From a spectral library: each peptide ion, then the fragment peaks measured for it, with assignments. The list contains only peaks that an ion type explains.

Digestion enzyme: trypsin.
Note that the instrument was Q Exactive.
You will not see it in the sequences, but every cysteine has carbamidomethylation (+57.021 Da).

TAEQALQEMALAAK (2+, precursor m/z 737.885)
1. 101.069/65% [imm(Q)]
2. 102.056/35% [imm(E)]
3. 104.053/8% [imm(M)]
4. 129.103/59% [y1-H2O]
5. 130.086/24% [y1-NH3]
6. 145.098/98% [a2]
7. 147.113/46% [y1]
8. 155.082/15% [b2-H2O]
9. 173.093/100% [b2]
10. 218.150/32% [y2]
11. 256.166/8% [int. ALA]
12. 289.188/38% [y3]
13. 302.134/12% [b3]
14. 311.136/38% [int. AEQ-H2O]
15. 313.187/7% [int. QAL]
16. 329.148/15% [int. AEQ]
17. 332.127/15% [int. EMA]
18. 402.272/26% [y4]
19. 460.190/7% [int. QEMA]
20. 473.309/22% [y5]
21. 483.216/7% [b5-H2O]
22. 604.350/23% [y6]
23. 733.391/28% [y7]
24. 844.419/29% [y8-NH3]
25. 861.448/24% [y8]
26. 974.530/34% [y9]
27. 1045.563/13% [y10]
How sure: 99%

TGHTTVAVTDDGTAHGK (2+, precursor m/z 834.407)
1. 110.072/100% [imm(H)]
2. 129.103/7% [y1-H2O]
3. 147.113/2% [y1]
4. 204.135/10% [y2]
5. 209.104/4% [int. AH]
6. 221.103/3% [int. HT-H2O]
7. 239.114/12% [int. HT]
8. 278.125/8% [b3-H2O]
9. 296.137/36% [b3]
10. 323.184/4% [y3-H2O]
11. 341.194/25% [y3]
12. 379.175/4% [b4-H2O]
13. 397.183/15% [b4]
14. 412.229/7% [y4]
15. 480.222/13% [b5-H2O]
16. 498.234/2% [b5]
17. 552.298/2% [y6-H2O]
18. 553.275/3% [y6-NH3]
19. 570.300/20% [y6]
20. 579.288/8% [b6-H2O]
21. 650.322/4% [b7-H2O]
22. 685.328/6% [y7]
23. 901.396/13% [y9]
24. 1000.471/4% [y10]
25. 1071.511/26% [y11]
26. 1170.563/9% [y12]
27. 1271.626/10% [y13]
How sure: 99%

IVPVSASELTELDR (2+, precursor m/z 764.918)
1. 102.056/2% [imm(E)]
2. 131.082/1% [int. SA-CO]
3. 158.093/2% [y1-NH3]
4. 159.077/5% [int. SA]
5. 169.134/79% [int. VP-CO]
6. 175.119/31% [y1]
7. 185.166/26% [a2]
8. 197.129/31% [int. VP]
9. 201.124/3% [int. LD-CO]
10. 213.160/8% [b2]
11. 215.139/2% [int. LT]
12. 217.083/1% [int. SE]
13. 229.118/2% [int. LD]
14. 231.097/1% [int. TE]
15. 266.150/4% [int. PVS-H2O]
16. 284.162/13% [int. PVS]
17. 290.148/1% [y2]
18. 310.212/1% [b3]
19. 355.198/4% [int. PVSA]
20. 403.229/6% [y3]
21. 532.271/4% [y4]
22. 633.324/7% [y5]
23. 658.837/1% [y12²⁺]
24. 746.406/17% [y6]
25. 875.447/10% [y7]
26. 962.479/30% [y8]
27. 1033.514/15% [y9]
28. 1102.528/9% [y10-H2O]
29. 1120.551/100% [y10]
30. 1219.616/19% [y11]
31. 1316.675/27% [y12]
How sure: 99%

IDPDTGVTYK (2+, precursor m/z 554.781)
1. 129.103/71% [y1-H2O]
2. 136.076/70% [imm(Y)]
3. 147.113/70% [y1]
4. 185.092/33% [int. DP-CO]
5. 201.123/53% [a2]
6. 213.087/45% [int. DP]
7. 229.118/24% [b2]
8. 240.134/7% [int. TGV-H2O]
9. 258.144/17% [int. TGV]
10. 310.177/34% [y2]
11. 314.134/19% [int. PDT]
12. 371.156/23% [int. PDTG]
13. 411.224/61% [y3]
14. 431.717/21% [y8-H2O²⁺]
15. 440.725/37% [y8²⁺]
16. 470.224/20% [int. PDTGV]
17. 567.311/24% [y5]
18. 571.271/7% [int. PDTGVT]
19. 668.358/70% [y6]
20. 765.375/19% [y7-H2O]
21. 783.389/100% [y7]
22. 880.444/58% [y8]
23. 995.459/9% [y9]
How sure: 99%